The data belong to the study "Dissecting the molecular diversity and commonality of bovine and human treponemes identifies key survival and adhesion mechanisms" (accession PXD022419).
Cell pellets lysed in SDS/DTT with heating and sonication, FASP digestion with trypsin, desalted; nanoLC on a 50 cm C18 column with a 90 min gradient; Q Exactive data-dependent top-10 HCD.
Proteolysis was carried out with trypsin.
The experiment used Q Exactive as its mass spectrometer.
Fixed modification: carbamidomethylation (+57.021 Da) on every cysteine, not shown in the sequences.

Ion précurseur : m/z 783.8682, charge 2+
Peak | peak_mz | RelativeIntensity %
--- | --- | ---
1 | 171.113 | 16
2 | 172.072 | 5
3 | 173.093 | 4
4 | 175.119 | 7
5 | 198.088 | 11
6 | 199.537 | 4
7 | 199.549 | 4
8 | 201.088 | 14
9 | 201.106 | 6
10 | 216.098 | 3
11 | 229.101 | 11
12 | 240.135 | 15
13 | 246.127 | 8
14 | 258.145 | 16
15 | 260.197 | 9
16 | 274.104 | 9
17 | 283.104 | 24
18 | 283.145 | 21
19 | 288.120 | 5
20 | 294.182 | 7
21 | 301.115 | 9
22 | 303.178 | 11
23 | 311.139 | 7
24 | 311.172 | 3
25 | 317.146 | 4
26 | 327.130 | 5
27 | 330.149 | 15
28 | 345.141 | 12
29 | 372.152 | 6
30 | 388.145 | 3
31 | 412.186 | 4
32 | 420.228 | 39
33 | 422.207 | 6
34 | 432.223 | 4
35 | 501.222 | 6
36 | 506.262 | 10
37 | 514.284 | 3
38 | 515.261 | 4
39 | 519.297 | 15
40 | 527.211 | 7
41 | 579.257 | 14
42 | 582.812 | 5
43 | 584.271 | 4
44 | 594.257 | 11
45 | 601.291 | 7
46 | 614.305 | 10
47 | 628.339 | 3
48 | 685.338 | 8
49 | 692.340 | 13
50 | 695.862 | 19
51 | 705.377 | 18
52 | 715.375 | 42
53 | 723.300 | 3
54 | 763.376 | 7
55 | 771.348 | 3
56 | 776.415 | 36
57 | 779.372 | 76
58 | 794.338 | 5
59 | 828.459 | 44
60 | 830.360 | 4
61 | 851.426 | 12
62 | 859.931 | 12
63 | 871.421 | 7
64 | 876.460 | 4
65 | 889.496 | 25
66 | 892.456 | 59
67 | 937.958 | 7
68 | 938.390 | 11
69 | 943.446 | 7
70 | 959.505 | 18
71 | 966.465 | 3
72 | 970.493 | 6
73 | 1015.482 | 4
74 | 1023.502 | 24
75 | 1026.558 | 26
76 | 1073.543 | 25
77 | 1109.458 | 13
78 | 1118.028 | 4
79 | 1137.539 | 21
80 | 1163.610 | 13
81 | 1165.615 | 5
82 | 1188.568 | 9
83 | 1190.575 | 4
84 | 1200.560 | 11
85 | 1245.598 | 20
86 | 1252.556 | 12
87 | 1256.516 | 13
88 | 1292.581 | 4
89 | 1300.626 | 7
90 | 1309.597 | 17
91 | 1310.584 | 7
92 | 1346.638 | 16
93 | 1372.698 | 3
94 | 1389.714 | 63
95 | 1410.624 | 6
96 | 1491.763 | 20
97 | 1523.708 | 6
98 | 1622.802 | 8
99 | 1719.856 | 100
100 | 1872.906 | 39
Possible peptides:
1. GVTGDNMLSLM[Oxidation]EQR	likely
2. GVTGDNMISLM[Oxidation]EQR	long shot
The sequence fits with Ile and with Leu.
Measured neutral mass: 1565.722 Da
Annotated peaks (top candidate):
  175.119 y1+
  240.135 b3-H2O+
  258.145 b3+
  274.104 internal-TGD
  303.178 y2+
  388.145 internal-TGDN
  412.186 b5-H2O+
  432.223 y3+
  515.261 y4-CH4SO+
  527.211 b6-NH3+
  579.257 y4+
  628.339 y5-CH4SO+
  692.340 y5+
  715.375 y6-CH4SO+
  779.372 y6+
  828.459 y7-CH4SO+
  892.456 y7+
  959.505 y8-CH4SO+
  1023.502 y8+
  1073.543 y9-CH4SO+
  1137.539 y9+
  1188.568 y10-CH4SO+
  1200.560 b12-CH4SO+
  1245.598 y11-CH4SO+
  1252.556 y10+
  1309.597 y11+
  1346.638 y12-CH4SO+
  1410.624 y12+